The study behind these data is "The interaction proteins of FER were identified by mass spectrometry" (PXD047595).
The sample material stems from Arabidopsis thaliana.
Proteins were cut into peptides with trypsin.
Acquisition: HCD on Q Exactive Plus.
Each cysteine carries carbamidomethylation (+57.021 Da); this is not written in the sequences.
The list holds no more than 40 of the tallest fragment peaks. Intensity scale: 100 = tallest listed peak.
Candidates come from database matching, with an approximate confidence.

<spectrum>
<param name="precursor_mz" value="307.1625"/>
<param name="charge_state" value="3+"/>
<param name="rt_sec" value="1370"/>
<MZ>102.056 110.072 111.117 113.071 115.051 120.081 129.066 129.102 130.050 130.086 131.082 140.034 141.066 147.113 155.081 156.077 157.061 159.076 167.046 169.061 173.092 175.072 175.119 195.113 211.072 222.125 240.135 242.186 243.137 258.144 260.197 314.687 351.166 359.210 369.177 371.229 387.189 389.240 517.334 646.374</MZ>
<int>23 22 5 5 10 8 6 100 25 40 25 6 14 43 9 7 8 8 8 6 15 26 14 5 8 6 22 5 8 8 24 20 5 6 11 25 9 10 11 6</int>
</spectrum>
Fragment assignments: y1 147.113, y2 260.197, y3 389.240, y4 517.334, y5 646.374, y6(2+) 359.210, b7(2+) 387.189, y1-H2O 129.102, y1-NH3 130.086, y2-H2O 242.186, y3-H2O 371.229, y5-H2O(2+) 314.687, a2 175.072, Imm-E 102.056
ID: DSAEKELK, near certain, 99%
Matched intensity: 56%
Cleavages seen: 6 of 7
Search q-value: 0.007
Stretches of unproven order: D1-S2